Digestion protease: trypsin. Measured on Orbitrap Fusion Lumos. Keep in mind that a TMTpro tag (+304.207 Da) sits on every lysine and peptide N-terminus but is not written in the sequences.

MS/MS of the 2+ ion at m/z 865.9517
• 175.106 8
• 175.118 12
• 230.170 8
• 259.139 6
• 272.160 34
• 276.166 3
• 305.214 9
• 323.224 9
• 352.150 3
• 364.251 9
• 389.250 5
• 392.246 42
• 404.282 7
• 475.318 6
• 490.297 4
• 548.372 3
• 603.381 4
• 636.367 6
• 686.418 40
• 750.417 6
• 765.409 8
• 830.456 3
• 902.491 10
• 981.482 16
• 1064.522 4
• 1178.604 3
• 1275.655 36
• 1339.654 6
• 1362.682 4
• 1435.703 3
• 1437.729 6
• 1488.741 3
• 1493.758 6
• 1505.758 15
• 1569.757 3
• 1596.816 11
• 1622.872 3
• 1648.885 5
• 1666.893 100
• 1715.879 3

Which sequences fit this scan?
SPFETDM[+15.9949]LTLTR
Match confidence: almost certain

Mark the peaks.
{"y1+": 175.118, "y2-NH3+": 259.139, "y2+": 276.166, "intact tag": 305.214, "a1+": 364.251, "y3+": 389.250, "b1+": 392.246, "y4+": 490.297, "y5+": 603.381, "b3+": 636.367, "y6-CH4SO+": 686.418, "y6+": 750.417, "b4+": 765.409, "y8-CH4SO+": 902.491, "b6+": 981.482, "b7-CH4SO+": 1064.522, "y10-CH4SO+": 1178.604, "y11-CH4SO+": 1275.655, "y11+": 1339.654, "b10-H2O+": 1437.729}

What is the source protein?
Fructose-1,6-bisphosphatase isozyme 2 (Fbp2, P70695), residues 5 to 16.

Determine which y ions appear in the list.
y1, y2, y3, y4, y5, y6 and y11.

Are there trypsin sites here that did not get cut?
Missed cleavages: none.

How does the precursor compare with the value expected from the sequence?
The m/z calculates to 865.9513, so the error is +0.4 ppm.